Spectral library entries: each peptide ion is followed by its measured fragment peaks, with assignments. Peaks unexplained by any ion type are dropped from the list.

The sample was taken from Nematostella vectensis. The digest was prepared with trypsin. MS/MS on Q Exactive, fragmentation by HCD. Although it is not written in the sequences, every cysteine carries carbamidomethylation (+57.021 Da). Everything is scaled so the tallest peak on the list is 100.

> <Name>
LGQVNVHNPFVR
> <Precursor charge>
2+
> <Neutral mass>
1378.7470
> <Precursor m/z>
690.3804
ProductMz, int, annotation
101.071, 51, imm(Q)
110.072, 10, imm(H)
171.113, 12, b(2)
175.119, 38, y(1)
186.088, 13, internal GQ
214.117, 6, internal VN
274.189, 9, y(2)
299.171, 68, b(3)
370.247, 9, a(4)
385.209, 5, y(6)^2
398.242, 10, b(4)
491.763, 16, y(8)^2
495.257, 5, b(5)-NH3
518.309, 69, y(4)
541.297, 25, y(9)^2
594.332, 9, b(6)-NH3
596.814, 17, y(10)-NH3^2
611.354, 9, b(6)
632.350, 65, y(5)
633.839, 24, y(11)^2
681.865, 33, prec-NH3^2
748.410, 17, b(7)
769.409, 100, y(6)
845.424, 8, b(8)-NH3
862.451, 16, b(8)
868.481, 34, y(7)
982.520, 73, y(8)
1081.584, 26, y(9)
Match confidence: 0.99

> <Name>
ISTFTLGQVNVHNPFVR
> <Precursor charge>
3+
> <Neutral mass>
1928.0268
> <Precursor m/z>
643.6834
ProductMz, int, annotation
173.129, 24, a(2)
175.120, 27, y(1)
201.124, 28, b(2)
284.160, 34, b(3)-H2O
518.309, 66, y(4)
632.354, 44, y(5)
633.839, 80, y(11)^2
690.379, 43, y(12)^2
740.905, 55, y(13)^2
769.404, 100, y(6)
814.439, 20, y(14)^2
908.482, 19, y(16)^2
908.977, 24, y(16)^2+i
982.516, 45, y(8)
1081.586, 27, y(9)
1266.669, 28, y(11)
Match confidence: 0.99